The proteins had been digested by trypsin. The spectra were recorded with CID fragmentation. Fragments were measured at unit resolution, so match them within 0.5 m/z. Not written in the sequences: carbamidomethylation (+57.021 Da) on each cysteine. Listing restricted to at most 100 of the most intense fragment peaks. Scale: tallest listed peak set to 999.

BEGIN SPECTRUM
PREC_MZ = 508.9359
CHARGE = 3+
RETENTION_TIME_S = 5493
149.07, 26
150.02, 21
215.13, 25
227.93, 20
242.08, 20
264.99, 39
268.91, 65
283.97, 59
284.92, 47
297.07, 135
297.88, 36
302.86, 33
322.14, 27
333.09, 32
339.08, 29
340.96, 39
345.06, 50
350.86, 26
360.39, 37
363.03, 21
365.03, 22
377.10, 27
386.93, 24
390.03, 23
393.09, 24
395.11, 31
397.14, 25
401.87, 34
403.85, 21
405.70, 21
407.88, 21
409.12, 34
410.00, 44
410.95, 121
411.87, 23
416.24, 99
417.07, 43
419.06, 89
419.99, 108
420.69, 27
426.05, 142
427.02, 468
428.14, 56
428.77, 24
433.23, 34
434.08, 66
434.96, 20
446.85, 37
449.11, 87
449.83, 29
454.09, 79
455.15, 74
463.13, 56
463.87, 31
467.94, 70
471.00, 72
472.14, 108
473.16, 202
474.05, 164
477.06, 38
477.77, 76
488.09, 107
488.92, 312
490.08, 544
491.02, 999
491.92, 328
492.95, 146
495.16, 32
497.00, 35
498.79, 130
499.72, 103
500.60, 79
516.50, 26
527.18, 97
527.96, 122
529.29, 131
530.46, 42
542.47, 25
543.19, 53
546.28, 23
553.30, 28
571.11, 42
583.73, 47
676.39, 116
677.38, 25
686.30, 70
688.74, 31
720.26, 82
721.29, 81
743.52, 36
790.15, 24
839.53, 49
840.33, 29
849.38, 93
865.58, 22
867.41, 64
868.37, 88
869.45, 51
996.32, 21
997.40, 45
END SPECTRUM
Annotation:
- 416.24: y4
- 472.14: b4
- 477.77: y8++
- 498.79: b8++
- 527.18: y9++
- 529.29: y5
- 530.46: y5 M+1
- 676.39: y6
- 677.38: y6 M+1
- 686.30: b6
- 839.53: y7
- 849.38: b7
- 996.32: b8
Matches: {"ENDIVDYFIAVVK": "90%"}
Chemical formula: C71H109N15O22
Monoisotopic mass: 1523.7872 Da
Precursor mass error: -0.8 ppm
Intensity explained: 13%
Bonds covered: 6 of 12
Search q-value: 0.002
Observed mass: 1523.786 Da
Order not fixed by the main ion series: E1-I4, A10-K13